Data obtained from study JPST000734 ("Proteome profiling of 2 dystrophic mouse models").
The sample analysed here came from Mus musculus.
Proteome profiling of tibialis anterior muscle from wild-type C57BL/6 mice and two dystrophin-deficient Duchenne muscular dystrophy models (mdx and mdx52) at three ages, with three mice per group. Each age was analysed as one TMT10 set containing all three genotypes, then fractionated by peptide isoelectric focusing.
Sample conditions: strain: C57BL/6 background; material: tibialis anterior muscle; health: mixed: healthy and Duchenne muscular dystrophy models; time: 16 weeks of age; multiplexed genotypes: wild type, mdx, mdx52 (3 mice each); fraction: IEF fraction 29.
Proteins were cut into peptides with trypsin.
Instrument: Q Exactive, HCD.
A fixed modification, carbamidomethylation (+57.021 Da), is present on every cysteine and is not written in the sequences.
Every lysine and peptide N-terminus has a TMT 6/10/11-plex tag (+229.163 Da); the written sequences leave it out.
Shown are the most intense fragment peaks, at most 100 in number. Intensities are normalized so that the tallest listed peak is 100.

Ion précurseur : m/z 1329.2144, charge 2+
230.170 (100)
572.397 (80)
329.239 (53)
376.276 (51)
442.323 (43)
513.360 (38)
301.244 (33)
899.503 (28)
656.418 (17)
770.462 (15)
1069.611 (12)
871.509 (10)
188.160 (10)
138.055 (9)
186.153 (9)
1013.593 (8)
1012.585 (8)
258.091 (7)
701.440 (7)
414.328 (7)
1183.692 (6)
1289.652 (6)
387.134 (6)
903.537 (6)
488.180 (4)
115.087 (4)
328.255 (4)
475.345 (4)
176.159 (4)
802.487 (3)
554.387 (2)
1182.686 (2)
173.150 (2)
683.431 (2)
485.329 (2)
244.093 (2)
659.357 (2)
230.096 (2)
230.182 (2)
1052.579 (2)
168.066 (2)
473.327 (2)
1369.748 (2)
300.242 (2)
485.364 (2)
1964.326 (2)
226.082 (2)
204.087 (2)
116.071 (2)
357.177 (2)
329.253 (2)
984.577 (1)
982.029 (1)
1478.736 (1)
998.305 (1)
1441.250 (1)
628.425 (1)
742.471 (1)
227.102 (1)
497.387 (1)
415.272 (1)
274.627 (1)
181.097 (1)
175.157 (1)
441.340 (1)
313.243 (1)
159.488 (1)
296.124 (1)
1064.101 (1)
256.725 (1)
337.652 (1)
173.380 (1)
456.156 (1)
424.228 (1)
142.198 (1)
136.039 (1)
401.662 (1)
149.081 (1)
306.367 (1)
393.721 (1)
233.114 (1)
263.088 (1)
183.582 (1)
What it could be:
1. VLAE[+14.0157]NEIGIGEPCETTEPVK, probability 90%
Mods: methylation on E4; Calculated monoisotopic mass: 2656.4035 Da; Precursor error: +4.0 ppm; Cleavages seen: 16 of 19; Protein: Titin (Ttn, A2ASS6); Species: Mus musculus; Order not fixed by the main ion series: G10-E11, P12-E14
Fragment assignments: 226.082 = internal NE-18; 227.102 = internal EP; 230.096 = internal PC-28; 230.170 = cleaved tag; 244.093 = internal NE; 258.091 = internal PC; 301.244 = a1; 329.239 = b1; 357.177 = internal NEI; 376.276 = y1; 387.134 = internal EPC; 414.328 = a2; 442.323 = b2; 475.345 = y2; 485.364 = a3; 488.180 = internal PCET; 513.360 = b3; 554.387 = y3-18; 572.397 = y3; 628.425 = a4; 656.418 = b4; 683.431 = y4-18; 701.440 = y4; 742.471 = a5; 770.462 = b5; 802.487 = y5; 871.509 = a6; 899.503 = b6; 903.537 = y6; 1012.585 = b7; 1013.593 = b7 13C; 1052.579 = b8-17; 1069.611 = b8; 1182.686 = b9; 1289.652 = y9